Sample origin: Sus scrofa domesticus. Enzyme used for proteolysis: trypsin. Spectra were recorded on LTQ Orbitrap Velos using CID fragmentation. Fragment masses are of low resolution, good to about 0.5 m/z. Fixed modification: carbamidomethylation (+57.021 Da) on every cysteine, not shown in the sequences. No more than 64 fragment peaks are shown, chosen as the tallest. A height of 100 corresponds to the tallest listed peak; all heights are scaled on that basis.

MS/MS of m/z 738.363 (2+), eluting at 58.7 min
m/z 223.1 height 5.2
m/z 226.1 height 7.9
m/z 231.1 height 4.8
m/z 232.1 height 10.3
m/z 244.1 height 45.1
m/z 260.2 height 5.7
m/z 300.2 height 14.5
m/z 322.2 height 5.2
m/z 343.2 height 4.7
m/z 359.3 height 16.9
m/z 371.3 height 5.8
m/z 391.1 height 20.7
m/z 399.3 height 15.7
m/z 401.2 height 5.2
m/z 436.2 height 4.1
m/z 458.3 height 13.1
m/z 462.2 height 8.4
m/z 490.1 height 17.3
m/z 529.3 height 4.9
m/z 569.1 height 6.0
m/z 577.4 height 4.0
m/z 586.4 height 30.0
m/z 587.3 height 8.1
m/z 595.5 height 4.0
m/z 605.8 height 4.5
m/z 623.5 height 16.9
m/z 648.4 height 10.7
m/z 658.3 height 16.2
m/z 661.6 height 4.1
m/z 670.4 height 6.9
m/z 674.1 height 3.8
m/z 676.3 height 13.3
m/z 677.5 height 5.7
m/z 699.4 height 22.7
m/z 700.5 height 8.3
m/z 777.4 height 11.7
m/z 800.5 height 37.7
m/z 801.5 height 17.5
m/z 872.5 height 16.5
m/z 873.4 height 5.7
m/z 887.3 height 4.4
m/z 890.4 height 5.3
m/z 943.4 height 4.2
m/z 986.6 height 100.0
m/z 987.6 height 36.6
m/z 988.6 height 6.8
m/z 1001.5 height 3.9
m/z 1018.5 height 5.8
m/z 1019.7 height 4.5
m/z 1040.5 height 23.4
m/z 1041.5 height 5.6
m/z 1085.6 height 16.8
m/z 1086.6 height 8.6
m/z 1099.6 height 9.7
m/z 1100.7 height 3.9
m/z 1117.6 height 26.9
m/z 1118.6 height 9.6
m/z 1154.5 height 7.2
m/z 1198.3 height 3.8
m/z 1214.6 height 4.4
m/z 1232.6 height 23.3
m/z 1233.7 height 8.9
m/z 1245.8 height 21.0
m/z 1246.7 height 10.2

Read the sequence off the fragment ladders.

Given a precursor m/z of 738.363 and a charge of 2+, the neutral mass equals 1474.711 Da.

y series (read from the C-terminus; start 19.018, water plus a proton):
y2 244.1: +225.1 = a gap that could be K/Q + P
y3 359.3: +115.2 = D
y4 458.3: +99.0 = V
y5 586.4: +128.1 = K/Q
y6 699.4: +113.0 = L/I
y7 800.5: +101.1 = T
y8 986.6: +186.1 = W
y9 1085.6: +99.0 = V
y10 1245.8: +160.2 = C(+57.02)
From the last y ion up to MH+: 229.9 = a gap that could be D + D, or E + T, or M + V

The b-ion series, read from the N-terminus, with a start of 1.007 (one proton):
b2 231.1: +230.1 = a gap that could be D + D, or E + T, or M + V
b3 391.1: +160.0 = C(+57.02)
b4 490.1: +99.0 = V
b5 676.3: +186.2 = W
b6 777.4: +101.1 = T
b7 890.4: +113.0 = L/I
b8 1018.5: +128.1 = K/Q
b9 1117.6: +99.1 = V
b10 1232.6: +115.0 = D
Gap from the last b ion to MH+ - H2O: 225.1 = a gap that could be K/Q + P

Putting the steps together: <230.1>CVWTL(K/Q)VD<225.1>. This is not a full sequence. Each L may be isoleucine.

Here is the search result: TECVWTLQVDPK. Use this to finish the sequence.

The gap of 230.1 is TE, calculated 230.090.
The gap of 225.1 is PK, calculated 225.148.
Its calculated mass is 1474.713 Da, and the precursor gives 1474.711.

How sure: 0.99
Assigned peaks:
226.1	y2-H2O
231.1	b2
244.1	y2
359.3	y3
391.1	b3
458.3	y4
462.2	a4
490.1	b4
586.4	y5
587.3	y5 iso1
623.5	y10 2+
648.4	a5
658.3	b5-H2O
676.3	b5
677.5	b5 iso1
699.4	y6
700.5	y6 iso1
777.4	b6
800.5	y7
801.5	y7 iso1
872.5	b7-H2O
873.4	b7-H2O iso1
890.4	b7
986.6	y8
987.6	y8 iso1
1001.5	b8-NH3
1018.5	b8
1019.7	b8 iso1
1085.6	y9
1086.6	y9 iso1
1099.6	b9-H2O
1117.6	b9
1118.6	b9 iso1
1214.6	b10-H2O
1232.6	b10
1233.7	b10 iso1
1245.8	y10
1246.7	y10 iso1